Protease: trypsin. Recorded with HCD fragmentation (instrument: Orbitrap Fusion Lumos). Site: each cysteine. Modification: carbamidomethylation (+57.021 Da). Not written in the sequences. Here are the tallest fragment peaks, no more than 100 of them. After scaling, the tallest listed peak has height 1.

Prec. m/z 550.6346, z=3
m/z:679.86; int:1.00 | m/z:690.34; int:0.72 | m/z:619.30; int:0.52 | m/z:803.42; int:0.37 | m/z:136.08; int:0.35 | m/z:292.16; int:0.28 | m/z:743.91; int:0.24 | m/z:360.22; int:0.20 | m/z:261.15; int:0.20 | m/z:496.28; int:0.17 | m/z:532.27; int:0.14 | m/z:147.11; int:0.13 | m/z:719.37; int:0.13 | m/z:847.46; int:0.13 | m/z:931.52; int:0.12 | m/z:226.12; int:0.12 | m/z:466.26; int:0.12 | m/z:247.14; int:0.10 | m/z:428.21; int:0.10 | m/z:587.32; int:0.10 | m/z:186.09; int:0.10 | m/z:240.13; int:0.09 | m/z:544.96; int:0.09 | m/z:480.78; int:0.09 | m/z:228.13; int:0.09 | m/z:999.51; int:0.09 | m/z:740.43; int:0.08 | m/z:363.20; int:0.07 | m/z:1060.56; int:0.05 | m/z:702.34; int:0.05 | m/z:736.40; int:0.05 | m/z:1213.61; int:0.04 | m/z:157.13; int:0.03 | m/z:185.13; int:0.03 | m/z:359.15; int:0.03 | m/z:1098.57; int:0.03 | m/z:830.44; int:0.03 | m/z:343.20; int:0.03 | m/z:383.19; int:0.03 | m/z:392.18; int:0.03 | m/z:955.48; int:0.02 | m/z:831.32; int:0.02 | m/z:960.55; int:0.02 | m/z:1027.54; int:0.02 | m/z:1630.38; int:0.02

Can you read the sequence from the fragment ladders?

The 3+ precursor ion, m/z 550.6346, has neutral mass 1648.882 Da.

Reading the y ions from the C-terminus, with water plus a proton (19.018) as the start:
y1 147.11: +128.09 = K
y2 261.15: +114.04 = N
y3 360.22: +99.07 = V
y5 532.27: +172.05 = a gap (could be D + G, in either order)
y6 619.30: +87.03 = S
y7 690.34: +71.04 = A
y8 803.42: +113.08 = L/I
y9 931.52: +128.10 = K
y10 1060.56: +129.04 = E
Spacing between the final y ion and MH+: 589.33 = an unread stretch

b ions, from the N-terminus, starting at a proton (1.007):
b2 292.16: +291.15 = a gap (could be K + Y, in either order)
b3 363.20: +71.04 = A
b ion 719.37: +356.17 = an unread stretch
b ion 847.46: +128.09 = K
b ion 960.55: +113.09 = L/I

The complement of y 1060.56 lies 227.14 from b 363.20: a gap (could be A + R, or L/I + N, or Q + V, in either order)

From these steps alone: [gap 291.15]A[gap 227.14]EKLAS[gap 172.05]VNK. Mass does not tell L from I, so L stands for either.

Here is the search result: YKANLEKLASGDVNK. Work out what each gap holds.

- YK: calculated 291.158, observed 291.15
- NL: calculated 227.127, observed 227.14
- GD: calculated 172.048, observed 172.05
The peptide's calculated mass is 1648.878 Da.

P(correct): 0.99
Labelled peaks:
y1: 147.11
y2: 261.15
y3: 360.22
y5: 532.27
y6: 619.30
y7: 690.34
y8: 803.42
y9: 931.52
y9²⁺: 466.26
y10: 1060.56
y11²⁺: 587.32
y13²⁺: 679.86
y14²⁺: 743.91
y14³⁺: 496.28
b2: 292.16
b3: 363.20
b6: 719.37
b7: 847.46
b8: 960.55
b8²⁺: 480.78
y3-NH3: 343.20
b6-NH3: 702.34
b7-NH3: 830.44
prec-NH3³⁺: 544.96
internal LA-CO: 157.13
internal LA: 185.13
internal AN: 186.09
internal NL: 228.13
internal SGDV: 359.15
internal ANLE: 428.21
immonium Y: 136.08